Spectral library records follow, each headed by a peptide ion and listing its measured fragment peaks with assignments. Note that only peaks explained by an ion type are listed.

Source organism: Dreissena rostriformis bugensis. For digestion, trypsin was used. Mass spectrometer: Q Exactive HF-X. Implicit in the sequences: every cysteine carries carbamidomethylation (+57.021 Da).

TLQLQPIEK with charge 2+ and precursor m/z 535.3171
101.0714(29) [Imm-Q]
102.0553(6) [Imm-E]
129.1026(31) [y1-18]
130.0865(10) [y1-17]
147.1131(22) [y1]
183.1497(11) [internal PI-28]
187.1445(100) [a2]
197.1290(8) [b2-18]
211.1438(6) [internal PI]
214.1551(5) [internal LQ-28]
215.1393(18) [b2]
226.1190(4) [internal QP]
242.1507(14) [internal LQ]
258.1449(12) [y2-18]
276.1553(12) [y2]
340.1862(11) [internal PIE]
343.1988(8) [b3]
370.2102(5) [internal QLQ]
419.2468(12) [y7-18(2+)]
486.2927(67) [y4]
596.3414(7) [y5-18]
597.3281(15) [y5-17]
727.4341(16) [y6]
837.4745(5) [y7-18]
838.4719(18) [y7-17]
855.4906(17) [y7]
Reliability: 0.99